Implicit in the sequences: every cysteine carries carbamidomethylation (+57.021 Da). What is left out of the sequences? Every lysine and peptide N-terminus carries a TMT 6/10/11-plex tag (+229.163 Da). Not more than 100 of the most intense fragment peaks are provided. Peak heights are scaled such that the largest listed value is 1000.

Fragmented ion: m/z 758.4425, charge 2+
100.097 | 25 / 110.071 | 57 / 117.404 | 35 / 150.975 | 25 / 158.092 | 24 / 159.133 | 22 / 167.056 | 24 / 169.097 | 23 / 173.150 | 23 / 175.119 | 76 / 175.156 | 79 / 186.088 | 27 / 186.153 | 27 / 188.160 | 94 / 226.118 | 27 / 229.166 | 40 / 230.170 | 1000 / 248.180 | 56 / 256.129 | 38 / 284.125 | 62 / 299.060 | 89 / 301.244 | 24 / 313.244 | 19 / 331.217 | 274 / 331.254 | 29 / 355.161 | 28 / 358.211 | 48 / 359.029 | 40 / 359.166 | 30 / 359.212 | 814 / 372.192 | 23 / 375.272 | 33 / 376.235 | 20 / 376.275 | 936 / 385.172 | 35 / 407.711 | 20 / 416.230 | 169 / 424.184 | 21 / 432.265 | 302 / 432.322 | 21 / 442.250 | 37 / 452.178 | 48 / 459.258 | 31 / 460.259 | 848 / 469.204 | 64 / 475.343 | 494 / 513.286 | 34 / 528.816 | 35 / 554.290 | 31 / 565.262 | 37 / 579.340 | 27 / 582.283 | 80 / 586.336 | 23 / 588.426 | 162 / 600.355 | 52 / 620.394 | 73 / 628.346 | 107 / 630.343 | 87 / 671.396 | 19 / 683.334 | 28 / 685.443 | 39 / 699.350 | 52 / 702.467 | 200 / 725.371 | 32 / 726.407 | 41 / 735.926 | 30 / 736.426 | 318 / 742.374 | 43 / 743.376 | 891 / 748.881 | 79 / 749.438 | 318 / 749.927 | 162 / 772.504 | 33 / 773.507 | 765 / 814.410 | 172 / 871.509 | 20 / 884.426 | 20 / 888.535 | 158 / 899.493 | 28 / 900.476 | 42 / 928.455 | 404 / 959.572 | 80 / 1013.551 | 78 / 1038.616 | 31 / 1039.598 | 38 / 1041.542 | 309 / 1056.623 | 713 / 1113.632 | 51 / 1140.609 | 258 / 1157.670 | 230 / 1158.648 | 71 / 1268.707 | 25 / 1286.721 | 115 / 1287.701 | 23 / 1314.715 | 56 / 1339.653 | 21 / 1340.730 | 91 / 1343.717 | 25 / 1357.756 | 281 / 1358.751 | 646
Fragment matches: y(1) = 376.275 | y(2) = 475.343 | y(3) = 588.426 | y(4) = 702.467 | y(5) = 773.507 | y(6) = 888.535 | y(7) = 959.572 | y(8) = 1056.623 | y(8)^2+ = 528.816 | y(9) = 1157.670 | y(9)^2+ = 579.340 | b(1) = 359.212 | b(2) = 460.259 | b(4) = 628.346 | b(5) = 743.376 | b(6) = 814.410 | b(7) = 928.455 | b(8) = 1041.542 | b(9) = 1140.609 | y(4)-17 = 685.443 | y(6)-17 = 871.509 | y(8)-18 = 1038.616 | y(8)-17 = 1039.598 | b(2)-18 = 442.250 | b(5)-18 = 725.371 | a(1) = 331.217 | a(2) = 432.265 | a(4) = 600.355 | a(8) = 1013.551 | prec-18^2+ = 749.438 | prec-17^2+ = 749.927 | internal AN-28 = 158.092 | internal PA = 169.097 | internal AN = 186.088 | internal PAD = 284.125 | internal PADA = 355.161 | internal TPAD = 385.172 | internal PADAN = 469.204 | internal PADANI = 582.283 | tag ion = 230.170
Rank 1: ETPADANIVK - 99%
Modified residues: only the fixed ones | Chemical formula: C61[13C]8H116N14[15N]2O21 | Theoretical neutral mass: 1514.8710 Da | Precursor mass error: -0.4 ppm | From protein: Isoleucine--tRNA ligase, mitochondrial (IARS2, Q5ZKA2) | Measured neutral mass: 1514.870 Da | Residues whose order the peaks leave open: none

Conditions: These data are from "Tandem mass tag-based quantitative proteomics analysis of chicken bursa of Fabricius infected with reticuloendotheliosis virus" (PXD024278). The sample originates from Gallus gallus. Recorded for this sample: strain: specific-pathogen-free chicken; material: bursa of Fabricius; fraction: 5. Digestion was done with trypsin. Instrument: Q Exactive Plus (fragmentation by HCD).